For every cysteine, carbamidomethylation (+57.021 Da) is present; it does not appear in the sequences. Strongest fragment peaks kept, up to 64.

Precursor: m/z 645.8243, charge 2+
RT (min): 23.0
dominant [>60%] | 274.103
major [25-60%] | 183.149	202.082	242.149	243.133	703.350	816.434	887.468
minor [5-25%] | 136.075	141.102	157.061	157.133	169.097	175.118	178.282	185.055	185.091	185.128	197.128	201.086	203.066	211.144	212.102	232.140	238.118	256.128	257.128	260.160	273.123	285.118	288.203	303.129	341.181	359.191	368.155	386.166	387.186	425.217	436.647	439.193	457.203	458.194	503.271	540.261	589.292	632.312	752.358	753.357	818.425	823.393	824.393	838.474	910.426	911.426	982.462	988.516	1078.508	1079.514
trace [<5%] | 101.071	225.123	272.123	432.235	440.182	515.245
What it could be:
1) SNTTAIAEAWAR	99%
Formula: C55H87N17O19; Calculated mass: 1289.6364 Da; Share of listed intensity explained: 28%; Cleavages seen: 9 of 11; Cleavage: one end was not made by the enzyme; Stretches of unproven order: S1-N2, W10-A11
Peak annotations:
175.12	y1+
185.06	b2-NH3+
202.08	b2+
272.12	int AEA
285.12	b3-H2O+
303.13	b3+
386.17	b4-H2O+
432.24	y3+
457.20	b5-H2O+
503.27	y4+
632.31	y5+
703.35	y6+
816.43	y7+
887.47	y8+
988.52	y9+

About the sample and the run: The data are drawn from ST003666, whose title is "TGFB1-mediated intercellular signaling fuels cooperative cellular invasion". Sample from Homo sapiens. Recorded for this sample: material: conditioned medium; strain: leader subpopulation. Proteins were cut into peptides with trypsin. Mass spectrometer: Thermo Orbitrap Fusion Lumos Tribrid. Fragmentation method: HCD.